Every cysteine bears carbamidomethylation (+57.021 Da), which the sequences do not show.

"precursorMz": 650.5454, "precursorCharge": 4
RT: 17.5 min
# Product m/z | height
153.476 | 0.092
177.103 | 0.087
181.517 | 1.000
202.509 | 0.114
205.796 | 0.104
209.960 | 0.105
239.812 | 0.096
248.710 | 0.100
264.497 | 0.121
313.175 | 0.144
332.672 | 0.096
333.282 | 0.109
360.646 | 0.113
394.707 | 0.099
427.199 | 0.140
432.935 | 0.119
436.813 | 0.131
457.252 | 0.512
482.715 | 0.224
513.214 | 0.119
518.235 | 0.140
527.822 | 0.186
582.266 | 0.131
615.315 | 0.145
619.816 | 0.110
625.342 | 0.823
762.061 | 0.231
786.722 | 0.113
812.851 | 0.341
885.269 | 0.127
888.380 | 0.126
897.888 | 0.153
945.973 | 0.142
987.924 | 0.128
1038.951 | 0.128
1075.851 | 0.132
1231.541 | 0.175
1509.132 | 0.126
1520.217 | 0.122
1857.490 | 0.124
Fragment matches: 457.252 (y5), 625.342 (y7 +PA), 313.175 (y7^2), 394.707 (y8^2 +Y), 482.715 (b10^2), 518.235 (b11^2 +A), 582.266 (b13^2 +GA), 987.924 (b21^2), 897.888 (b20-17^2)
Best hit: HHSSSVSGGQAGAQGGM[Oxidation]ASTYPAPGAGR
P(correct): 90%
Not ruled out: none close
Mods: oxidation on M17 | Molecular formula: C105H163N37O39S | Monoisotopic mass: 2598.1630 Da | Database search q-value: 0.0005 | Protein match: Uncharacterized protein (CHLRE_02g091900v5, A0A2K3E1D8) | Residues: 541-568 | Species: Chlamydomonas reinhardtii | Measured neutral mass: 2598.152 Da | Residues whose order the peaks leave open: H1-Q10, G12-A13, Q14-T20, P22-A23, P24-R28

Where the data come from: Biological source: Chlamydomonas reinhardtii. The sample: strain: CC-4422 (dhc1b-3, mt+); genotype: dhc1b-3 temperature-sensitive dynein-2 heavy chain mutant; material: cilia; treatment: 34 °C for 10 hours, in situ DSSO cross-linking; medium: Tris-acetate-phosphate (TAP); extract: DSSO cross-linked peptides, size exclusion chromatography fraction; fraction: SEC C4. The enzyme used for digestion was trypsin. Instrument of acquisition: Orbitrap Eclipse.